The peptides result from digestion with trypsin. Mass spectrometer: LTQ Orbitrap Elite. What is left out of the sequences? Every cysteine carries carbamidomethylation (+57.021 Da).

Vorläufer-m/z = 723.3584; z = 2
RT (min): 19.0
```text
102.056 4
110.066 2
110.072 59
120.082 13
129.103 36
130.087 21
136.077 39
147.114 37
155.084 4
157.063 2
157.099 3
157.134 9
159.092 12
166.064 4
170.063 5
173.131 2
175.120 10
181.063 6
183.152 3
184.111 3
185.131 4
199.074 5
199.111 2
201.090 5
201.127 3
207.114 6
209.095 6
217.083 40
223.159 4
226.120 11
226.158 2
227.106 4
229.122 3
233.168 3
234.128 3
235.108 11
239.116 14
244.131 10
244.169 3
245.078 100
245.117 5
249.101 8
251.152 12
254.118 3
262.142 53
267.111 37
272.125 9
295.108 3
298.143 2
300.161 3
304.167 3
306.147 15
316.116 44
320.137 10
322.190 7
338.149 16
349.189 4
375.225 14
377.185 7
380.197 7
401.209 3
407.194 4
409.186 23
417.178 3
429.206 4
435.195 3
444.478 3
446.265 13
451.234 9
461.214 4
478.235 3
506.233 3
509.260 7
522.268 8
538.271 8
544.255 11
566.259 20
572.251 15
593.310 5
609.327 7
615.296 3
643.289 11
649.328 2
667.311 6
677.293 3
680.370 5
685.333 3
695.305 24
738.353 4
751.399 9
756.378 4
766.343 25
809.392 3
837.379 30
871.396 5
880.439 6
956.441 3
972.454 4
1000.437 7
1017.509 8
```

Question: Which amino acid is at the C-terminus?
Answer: Lysine [K].

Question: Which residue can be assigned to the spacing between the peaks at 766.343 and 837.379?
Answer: With a residue mass of 71.037, alanine (A) matches the gap of 71.036.

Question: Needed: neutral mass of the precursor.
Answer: That works out to 1444.702 Da: (m/z − 1.00728) × 2.

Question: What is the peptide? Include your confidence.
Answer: DEAIHEAAYALDK [very high, 99%]

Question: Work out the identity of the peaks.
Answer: 245.078: b2+ | 110.072: Imm-H | 262.142: y2+ | 316.116: b3+ | 217.083: a2+ | 136.077: Imm-Y | 267.111: int(HE) | 147.114: y1+ | 129.103: y1-H2O+ | 837.379: b8+ | 766.343: b7+ | 695.305: b6+ | 409.186: int(HEAA) | 130.087: y1-NH3+ | 566.259: b5+ | 338.149: int(HEA) | 306.147: int(AAY) | 375.225: y3+ | 239.116: int(HE-CO) | 446.265: y4+ | 251.152: int(IH) | 235.108: int(AY) | 244.131: y2-H2O+ | 320.137: int(HEA-H2O) | 272.125: int(EAA) | 751.399: y7+ | 451.234: int(EAIH) | 157.134: int(AI-CO) | 249.101: int(HE-H2O) | 1017.509: y9+ | 377.185: int(AAYA) | 609.327: y5+ | 509.260: y9++ | 1000.437: b9+ | 322.190: int(AIH) | 380.197: int(IHE) | 880.439: y8+ | 207.114: int(AY-CO) | 667.311: a6+ | 680.370: y6+ | 245.117: y2-NH3+ | 201.090: int(EA) | 972.454: a9+ | 429.206: b4+ | 102.056: Imm-E | 185.131: int(AI) | 201.127: int(LD-CO) | 229.122: int(LD) | 254.118: int(EAA-H2O) | 677.293: b6-H2O+

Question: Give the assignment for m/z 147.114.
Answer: It is y1+ at m/z 147.114: the last residue (K), charge 1+.

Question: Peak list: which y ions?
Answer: y1, y2, y3, y4, y5, y6, y7, y8 and y9.

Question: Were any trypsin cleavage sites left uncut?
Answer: No missed sites.